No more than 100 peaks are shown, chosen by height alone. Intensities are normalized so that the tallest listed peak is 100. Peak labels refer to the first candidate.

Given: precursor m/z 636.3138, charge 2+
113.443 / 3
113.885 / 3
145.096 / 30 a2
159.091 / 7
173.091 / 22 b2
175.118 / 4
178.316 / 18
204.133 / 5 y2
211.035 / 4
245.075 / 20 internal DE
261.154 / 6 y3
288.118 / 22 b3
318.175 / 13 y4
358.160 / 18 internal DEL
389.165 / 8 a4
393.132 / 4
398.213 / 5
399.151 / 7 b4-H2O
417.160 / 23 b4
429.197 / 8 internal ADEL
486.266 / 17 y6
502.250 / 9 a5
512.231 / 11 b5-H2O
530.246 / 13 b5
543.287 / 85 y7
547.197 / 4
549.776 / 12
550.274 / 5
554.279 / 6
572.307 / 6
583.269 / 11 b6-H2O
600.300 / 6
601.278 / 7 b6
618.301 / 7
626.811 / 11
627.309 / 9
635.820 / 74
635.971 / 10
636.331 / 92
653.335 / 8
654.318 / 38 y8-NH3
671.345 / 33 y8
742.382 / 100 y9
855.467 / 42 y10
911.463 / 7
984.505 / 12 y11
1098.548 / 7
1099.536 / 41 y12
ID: TADELAQGPAGGGK
Confidence: almost certain, 99%
Also possible: -
Mods: none
Monoisotopic mass: 1270.6153 Da
Explained intensity: 66%
Bond coverage: 10 of 13
Observed mass: 1270.613 Da

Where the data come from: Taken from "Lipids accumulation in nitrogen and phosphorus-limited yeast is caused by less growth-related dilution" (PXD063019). Species in the dataset: Yarrowia lipolytica and Rhodotorula toruloides. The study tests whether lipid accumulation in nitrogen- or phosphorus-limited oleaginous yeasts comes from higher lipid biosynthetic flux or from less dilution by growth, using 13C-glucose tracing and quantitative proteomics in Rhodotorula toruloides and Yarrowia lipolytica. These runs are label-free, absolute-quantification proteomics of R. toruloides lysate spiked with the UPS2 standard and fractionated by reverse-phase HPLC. The sample: strain: IFO0880; material: cells; method: label-free data-dependent acquisition, Orbitrap Fusion Lumos. Protease for the digest: trypsin. The fragmentation method was HCD.